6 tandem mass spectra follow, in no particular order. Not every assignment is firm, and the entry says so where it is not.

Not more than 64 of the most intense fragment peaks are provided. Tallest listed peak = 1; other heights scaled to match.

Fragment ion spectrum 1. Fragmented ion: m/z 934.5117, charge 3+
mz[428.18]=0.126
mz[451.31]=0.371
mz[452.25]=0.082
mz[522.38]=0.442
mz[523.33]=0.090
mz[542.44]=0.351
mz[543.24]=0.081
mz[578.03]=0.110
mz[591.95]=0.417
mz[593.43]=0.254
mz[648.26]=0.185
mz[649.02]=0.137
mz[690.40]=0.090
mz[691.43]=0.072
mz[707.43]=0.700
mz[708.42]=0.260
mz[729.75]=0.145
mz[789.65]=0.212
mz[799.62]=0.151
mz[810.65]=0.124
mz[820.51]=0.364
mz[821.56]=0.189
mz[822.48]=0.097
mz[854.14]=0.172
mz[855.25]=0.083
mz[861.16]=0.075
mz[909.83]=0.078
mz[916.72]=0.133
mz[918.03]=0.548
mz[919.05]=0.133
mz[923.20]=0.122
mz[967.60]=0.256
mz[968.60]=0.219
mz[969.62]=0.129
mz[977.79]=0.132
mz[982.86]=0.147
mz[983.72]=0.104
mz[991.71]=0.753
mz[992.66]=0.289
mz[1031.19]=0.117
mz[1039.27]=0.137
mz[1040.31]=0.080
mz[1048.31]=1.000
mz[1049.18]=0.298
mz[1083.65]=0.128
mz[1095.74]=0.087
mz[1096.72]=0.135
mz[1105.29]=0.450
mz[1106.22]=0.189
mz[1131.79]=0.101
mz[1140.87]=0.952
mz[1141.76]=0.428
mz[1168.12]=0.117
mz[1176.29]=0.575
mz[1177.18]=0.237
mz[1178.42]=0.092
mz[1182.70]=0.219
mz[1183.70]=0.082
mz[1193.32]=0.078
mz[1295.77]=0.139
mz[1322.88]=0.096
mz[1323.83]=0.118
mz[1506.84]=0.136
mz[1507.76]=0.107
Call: (+304.21)-LGEHNIDVLE(-18.01)GNEQFINAAK(+304.21)
Confidence in the match: medium, 70%
Alternative assignments: (+304.21)-LGEHNIDVLEGNE(-18.01)QFINAAK(+304.21) (very low, 15%)
Annotated peaks (top candidate):
- y1, 451.31
- y2, 522.38
- y3, 593.43
- y4, 707.43
- y5, 820.51
- y6, 967.60
- y7, 1095.74
- y11, 1506.84
- y12²⁺, 810.65
- y16²⁺, 1031.19
- b5²⁺, 428.18
- b7, 1083.65
- b7²⁺, 542.44
- b8, 1182.70
- b8²⁺, 591.95
- b9, 1295.77
- b12²⁺, 789.65
- b13²⁺, 854.14
- b15²⁺, 991.71
- b16²⁺, 1048.31
- b17²⁺, 1105.29
- b18²⁺, 1140.87
- b19²⁺, 1176.29
- y4-NH3, 690.40
- b16-H2O²⁺, 1039.27
- b18-H2O²⁺, 1131.79
- y1 iso1, 452.25
- y2 iso1, 523.33
- y4 iso1, 708.42
- y5 iso1, 821.56
- b8 iso1, 1183.70
- y11 iso1, 1507.76

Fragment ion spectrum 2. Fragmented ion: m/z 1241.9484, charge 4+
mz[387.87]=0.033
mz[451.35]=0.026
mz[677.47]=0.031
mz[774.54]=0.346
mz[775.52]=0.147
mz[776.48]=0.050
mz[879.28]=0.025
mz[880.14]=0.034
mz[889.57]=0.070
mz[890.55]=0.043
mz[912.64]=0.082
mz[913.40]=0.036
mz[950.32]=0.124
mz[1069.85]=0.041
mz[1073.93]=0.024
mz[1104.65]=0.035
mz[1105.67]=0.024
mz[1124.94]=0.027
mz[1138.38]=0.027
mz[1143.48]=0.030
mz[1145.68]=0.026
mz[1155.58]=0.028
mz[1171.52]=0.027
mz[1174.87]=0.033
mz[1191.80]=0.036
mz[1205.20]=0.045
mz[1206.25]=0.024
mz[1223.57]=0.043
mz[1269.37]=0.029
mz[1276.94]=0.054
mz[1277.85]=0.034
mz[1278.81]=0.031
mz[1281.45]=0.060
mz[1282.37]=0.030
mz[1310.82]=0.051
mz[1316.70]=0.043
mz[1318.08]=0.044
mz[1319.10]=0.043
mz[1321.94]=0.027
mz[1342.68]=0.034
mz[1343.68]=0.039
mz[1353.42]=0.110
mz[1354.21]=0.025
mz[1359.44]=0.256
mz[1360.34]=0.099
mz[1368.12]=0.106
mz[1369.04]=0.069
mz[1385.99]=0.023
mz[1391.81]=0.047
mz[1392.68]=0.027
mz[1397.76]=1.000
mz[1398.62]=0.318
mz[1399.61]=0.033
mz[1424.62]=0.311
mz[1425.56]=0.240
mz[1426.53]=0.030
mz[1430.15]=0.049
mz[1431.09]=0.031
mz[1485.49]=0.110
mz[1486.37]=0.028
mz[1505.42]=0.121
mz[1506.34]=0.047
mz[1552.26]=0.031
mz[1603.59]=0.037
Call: (+304.21)-K(+304.21)PLLESGTLGTK(+304.21)GN(+0.98)VQVVIPFLTESYSSSQDPPEK(+304.21) selected as M+1
Confidence in the match: medium, 80%
Alternative assignments: (+304.21)-K(+304.21)PLLESGTLGTK(+304.21)GNVQVVIPFLTESYSSSQDPPEK(+304.21) selected as M+2 (very low, 5%)
Annotated peaks (top candidate):
- y1, 451.35
- y3, 677.47
- y4, 774.54
- y4²⁺, 387.87
- y5, 889.57
- y7, 1104.65
- y8, 1191.80
- b6, 1276.94
- b18²⁺, 1368.12
- b18³⁺, 912.64
- b19³⁺, 950.32
- b22²⁺, 1603.59
- b31³⁺, 1397.76
- b34³⁺, 1505.42
- b30-H2O³⁺, 1353.42
- b18-H2O²⁺ or b30³⁺, 1359.44
- b19²⁺ or y10-NH3, 1424.62
- y4 iso1, 775.52
- y5 iso1, 890.55
- y7 iso1, 1105.67
- b6 iso1, 1277.85

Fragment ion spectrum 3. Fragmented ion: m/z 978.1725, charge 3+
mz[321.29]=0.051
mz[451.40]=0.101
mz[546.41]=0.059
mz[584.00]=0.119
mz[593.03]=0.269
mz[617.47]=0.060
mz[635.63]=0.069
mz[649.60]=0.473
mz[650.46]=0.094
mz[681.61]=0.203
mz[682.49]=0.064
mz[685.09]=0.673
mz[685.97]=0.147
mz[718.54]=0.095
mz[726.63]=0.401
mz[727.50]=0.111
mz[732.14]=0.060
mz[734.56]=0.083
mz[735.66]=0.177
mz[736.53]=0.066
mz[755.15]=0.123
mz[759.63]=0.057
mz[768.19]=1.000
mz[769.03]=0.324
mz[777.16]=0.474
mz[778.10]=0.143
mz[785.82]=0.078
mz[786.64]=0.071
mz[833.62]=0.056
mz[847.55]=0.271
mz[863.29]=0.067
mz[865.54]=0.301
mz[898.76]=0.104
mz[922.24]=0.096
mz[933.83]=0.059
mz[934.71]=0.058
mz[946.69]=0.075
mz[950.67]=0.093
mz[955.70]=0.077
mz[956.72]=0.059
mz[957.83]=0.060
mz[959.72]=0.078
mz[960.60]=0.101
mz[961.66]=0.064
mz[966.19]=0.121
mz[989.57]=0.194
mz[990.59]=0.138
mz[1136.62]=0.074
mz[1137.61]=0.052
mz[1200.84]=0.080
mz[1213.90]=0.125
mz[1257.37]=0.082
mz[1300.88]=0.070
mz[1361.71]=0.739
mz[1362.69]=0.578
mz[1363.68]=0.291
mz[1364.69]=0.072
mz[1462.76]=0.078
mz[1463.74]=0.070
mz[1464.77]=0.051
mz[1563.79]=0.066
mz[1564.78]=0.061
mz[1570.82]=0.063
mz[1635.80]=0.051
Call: (+304.21)-GHNGWVTQIATTPQ(+0.98)FPDMILSASR
Confidence in the match: low, 55%
Alternative assignments: (+304.21)-GHN(+0.98)GWVTQIATTPQFPDMILSASR (very low, 15%); (+304.21)-GHNGWVTQIATTPQFPDMILSASR selected as M+1 (very low, 10%)
Annotated peaks (top candidate):
- y9, 989.57
- y10, 1136.62
- y12²⁺, 681.61
- y15, 1635.80
- b6, 955.70
- b8²⁺, 593.03
- b9²⁺, 649.60
- b10²⁺, 685.09
- b11²⁺, 735.66
- b12, 1570.82
- b12²⁺, 785.82
- b14²⁺, 898.76
- b19²⁺, 1200.84
- b20²⁺, 1257.37
- b21²⁺, 1300.88
- y7 or b12-H2O²⁺, 777.16
- b6 iso1, 956.72
- y9 iso1, 990.59
- y10 iso1, 1137.61

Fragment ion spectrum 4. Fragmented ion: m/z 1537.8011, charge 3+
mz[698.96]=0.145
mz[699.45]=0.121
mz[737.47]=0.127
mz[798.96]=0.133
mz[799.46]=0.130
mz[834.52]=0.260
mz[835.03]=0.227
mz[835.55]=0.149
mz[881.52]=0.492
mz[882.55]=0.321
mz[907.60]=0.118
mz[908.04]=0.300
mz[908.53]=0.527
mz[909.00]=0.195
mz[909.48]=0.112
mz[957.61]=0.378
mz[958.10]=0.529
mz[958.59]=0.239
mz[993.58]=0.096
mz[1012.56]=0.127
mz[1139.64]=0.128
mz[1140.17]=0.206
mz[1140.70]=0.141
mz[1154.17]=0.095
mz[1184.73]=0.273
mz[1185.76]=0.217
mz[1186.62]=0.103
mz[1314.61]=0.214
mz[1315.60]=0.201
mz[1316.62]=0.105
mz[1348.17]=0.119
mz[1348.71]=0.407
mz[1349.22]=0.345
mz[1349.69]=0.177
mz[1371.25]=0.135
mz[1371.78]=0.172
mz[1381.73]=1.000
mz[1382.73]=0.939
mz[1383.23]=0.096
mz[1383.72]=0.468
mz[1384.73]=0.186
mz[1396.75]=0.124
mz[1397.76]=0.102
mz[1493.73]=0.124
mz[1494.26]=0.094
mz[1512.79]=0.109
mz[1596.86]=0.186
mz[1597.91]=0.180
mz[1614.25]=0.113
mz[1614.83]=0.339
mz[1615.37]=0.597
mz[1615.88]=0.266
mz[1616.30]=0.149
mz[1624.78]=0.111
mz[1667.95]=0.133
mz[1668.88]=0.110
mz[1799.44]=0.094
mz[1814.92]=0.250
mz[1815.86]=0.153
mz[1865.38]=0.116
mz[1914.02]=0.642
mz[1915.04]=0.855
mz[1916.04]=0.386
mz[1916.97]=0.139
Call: (+304.21)-K(+304.21)IGYNPDTVAFVPISGWN(+0.98)GDNMLEPSANMPWFK(+304.21) selected as M+2
Confidence in the match: medium, 75%
Alternative assignments: (+304.21)-K(+304.21)IGYN(+0.98)PDTVAFVPISGWNGDNMLEPSANMPWFK(+304.21) selected as M+2 (very low, 5%)
Annotated peaks (top candidate):
- y4, 881.52
- y5, 1012.56
- y9, 1381.73
- y21²⁺, 1348.71
- b1, 737.47
- b3, 907.60
- b5, 1184.73
- b7, 1396.75
- b7²⁺, 698.96
- b9, 1596.86
- b9²⁺, 798.96
- b10, 1667.95
- b10²⁺, 834.52
- b11, 1814.92
- b11²⁺, 908.04
- b12²⁺, 957.61
- b20²⁺, 1371.25
- b22²⁺, 1494.26
- b24²⁺, 1614.83
- b28²⁺, 1799.44
- b29²⁺, 1865.38
- y4 iso1, 882.55
- b5 iso1, 1185.76
- y9 iso1, 1382.73
- b7 iso1, 1397.76
- b9 iso1, 1597.91
- b10 iso1, 1668.88
- b11 iso1, 1815.86

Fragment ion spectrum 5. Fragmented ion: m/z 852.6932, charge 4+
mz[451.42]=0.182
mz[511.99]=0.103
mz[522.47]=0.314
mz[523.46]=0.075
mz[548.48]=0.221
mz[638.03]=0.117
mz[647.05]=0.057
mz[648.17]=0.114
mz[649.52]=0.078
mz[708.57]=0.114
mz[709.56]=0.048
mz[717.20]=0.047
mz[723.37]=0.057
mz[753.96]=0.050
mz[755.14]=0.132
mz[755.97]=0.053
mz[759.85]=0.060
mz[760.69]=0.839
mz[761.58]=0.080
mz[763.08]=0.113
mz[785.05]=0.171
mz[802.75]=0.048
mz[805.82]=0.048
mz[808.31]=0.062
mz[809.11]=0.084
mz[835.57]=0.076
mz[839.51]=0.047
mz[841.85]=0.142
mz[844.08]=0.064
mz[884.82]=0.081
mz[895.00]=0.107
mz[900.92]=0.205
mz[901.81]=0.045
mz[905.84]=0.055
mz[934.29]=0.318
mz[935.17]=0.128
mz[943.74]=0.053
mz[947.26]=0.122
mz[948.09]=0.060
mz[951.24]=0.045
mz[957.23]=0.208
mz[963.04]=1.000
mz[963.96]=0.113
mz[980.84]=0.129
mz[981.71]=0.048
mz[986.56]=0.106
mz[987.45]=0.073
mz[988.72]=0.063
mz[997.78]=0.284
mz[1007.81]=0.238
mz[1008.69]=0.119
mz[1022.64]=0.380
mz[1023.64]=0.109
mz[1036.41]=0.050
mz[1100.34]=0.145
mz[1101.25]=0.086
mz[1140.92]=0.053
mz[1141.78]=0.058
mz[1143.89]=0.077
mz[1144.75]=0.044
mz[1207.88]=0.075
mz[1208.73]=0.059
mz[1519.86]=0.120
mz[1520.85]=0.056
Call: (+304.21)-SGPFGQIFRPDNFVFGQSGAGNNWAK(+304.21) selected as M+1
Confidence in the match: low, 40%
Alternative assignments: (+304.21)-SGPFGQIFRPDN(+0.98)FVFGQSGAGNNWAK(+304.21) (very low, 25%); (+304.21)-SGPFGQ(+0.98)IFRPDNFVFGQSGAGNNWAK(+304.21) (very low, 10%)
Annotated peaks (top candidate):
- y1, 451.42
- y2, 522.47
- y3, 708.57
- y15²⁺, 951.24
- y20³⁺, 844.08
- b9²⁺, 648.17
- b11²⁺, 753.96
- b13²⁺, 884.82
- b14²⁺, 934.29
- b15²⁺, 1007.81
- b16²⁺, 1036.41
- b17²⁺, 1100.34
- b18²⁺, 1143.89
- b20²⁺, 1207.88
- y2 iso1, 523.46
- y3 iso1, 709.56

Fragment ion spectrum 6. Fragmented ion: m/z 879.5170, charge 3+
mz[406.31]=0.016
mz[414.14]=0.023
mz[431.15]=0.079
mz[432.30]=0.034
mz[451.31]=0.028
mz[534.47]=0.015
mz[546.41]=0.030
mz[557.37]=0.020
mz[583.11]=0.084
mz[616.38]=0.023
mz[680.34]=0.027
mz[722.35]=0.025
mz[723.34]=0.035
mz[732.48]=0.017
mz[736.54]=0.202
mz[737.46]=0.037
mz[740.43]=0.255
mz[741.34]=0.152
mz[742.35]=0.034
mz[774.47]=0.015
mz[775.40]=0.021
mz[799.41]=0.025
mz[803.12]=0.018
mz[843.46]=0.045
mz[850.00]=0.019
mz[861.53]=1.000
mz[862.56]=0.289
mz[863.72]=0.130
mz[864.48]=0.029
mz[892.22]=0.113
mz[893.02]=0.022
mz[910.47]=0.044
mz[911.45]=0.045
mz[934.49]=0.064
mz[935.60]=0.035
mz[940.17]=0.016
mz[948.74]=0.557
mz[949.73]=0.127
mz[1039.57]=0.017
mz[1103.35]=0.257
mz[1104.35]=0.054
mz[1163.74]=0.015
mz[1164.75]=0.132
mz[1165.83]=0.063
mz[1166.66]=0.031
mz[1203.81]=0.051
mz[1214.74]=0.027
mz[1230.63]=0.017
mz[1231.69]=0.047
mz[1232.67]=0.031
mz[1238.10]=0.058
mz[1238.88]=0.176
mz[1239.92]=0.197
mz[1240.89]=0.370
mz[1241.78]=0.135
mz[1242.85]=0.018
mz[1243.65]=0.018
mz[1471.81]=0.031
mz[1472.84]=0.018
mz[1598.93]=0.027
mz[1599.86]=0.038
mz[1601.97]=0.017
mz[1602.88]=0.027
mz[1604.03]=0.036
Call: (+304.21)-AK(+304.21)IQDK(+304.21)EGIPPDQQR selected as M+1
Confidence in the match: high, 98%
Annotated peaks:
- y3, 431.15
- y4, 546.41
- y6, 740.43
- y8, 910.47
- y9, 1039.57
- y10, 1471.81
- y10²⁺, 736.54
- b5, 1164.75
- b5²⁺, 583.11
- b8²⁺, 892.22
- b9²⁺, 948.74
- b12²⁺, 1103.35
- y3-NH3, 414.14
- y6-H2O, 722.35
- y6-NH3, 723.34
- y6 iso1, 741.34
- b5 iso1, 1165.83
- y10 iso1, 1472.84

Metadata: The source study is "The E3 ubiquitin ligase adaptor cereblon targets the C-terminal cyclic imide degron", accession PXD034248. The origin of the sample is Homo sapiens. Cleavage enzyme: trypsin. Fragment ions were generated by CID. Expect fragment mass errors of up to 0.5 m/z.